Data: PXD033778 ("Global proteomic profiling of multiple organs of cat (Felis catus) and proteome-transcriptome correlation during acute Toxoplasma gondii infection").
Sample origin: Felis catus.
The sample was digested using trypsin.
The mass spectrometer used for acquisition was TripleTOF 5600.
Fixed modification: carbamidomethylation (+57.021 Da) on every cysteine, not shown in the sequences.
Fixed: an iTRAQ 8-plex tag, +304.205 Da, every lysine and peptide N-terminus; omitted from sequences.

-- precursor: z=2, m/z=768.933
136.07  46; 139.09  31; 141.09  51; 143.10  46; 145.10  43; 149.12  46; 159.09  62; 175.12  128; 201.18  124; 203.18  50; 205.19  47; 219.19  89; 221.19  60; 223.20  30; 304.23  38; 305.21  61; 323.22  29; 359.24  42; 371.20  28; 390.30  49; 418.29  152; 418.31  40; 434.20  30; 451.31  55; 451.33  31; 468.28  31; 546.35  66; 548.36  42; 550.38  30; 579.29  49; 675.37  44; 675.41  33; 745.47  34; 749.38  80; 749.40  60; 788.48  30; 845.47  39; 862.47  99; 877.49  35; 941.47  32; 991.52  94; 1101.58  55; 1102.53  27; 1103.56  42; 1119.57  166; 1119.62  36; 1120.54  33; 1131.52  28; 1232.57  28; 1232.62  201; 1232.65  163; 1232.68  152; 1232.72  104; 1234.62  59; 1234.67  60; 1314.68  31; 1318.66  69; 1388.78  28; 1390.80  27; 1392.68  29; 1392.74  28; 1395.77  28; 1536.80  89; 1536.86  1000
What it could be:
#1 LQEIGLGAFER: 99%
Formula: C62[13C]7H113N18[15N]O20; Calculated mass: 1535.8614 Da; Share of listed intensity explained: 43%; Cleavages seen: 6 of 10; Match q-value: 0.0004; From protein: EMAP like 3 (EML3, A0ABI8AS47); Position in protein: 349-359; Protein's organism: Felis catus; Order not fixed by the main ion series: G5-L6, G7-E10
Fragment annotation:
175.12,y1 +R
579.29,y5
749.40,y7 +GL
862.47,y8 +I
991.52,y9 +E
1119.57,y10 +Q
418.29,b1 +L
546.35,b2 +Q
675.41,b3 +E
788.48,b4 +I
434.20,y3-NH3
1101.58,y10-H2O
1102.53,y10-NH3
390.30,a1
1536.86,precursor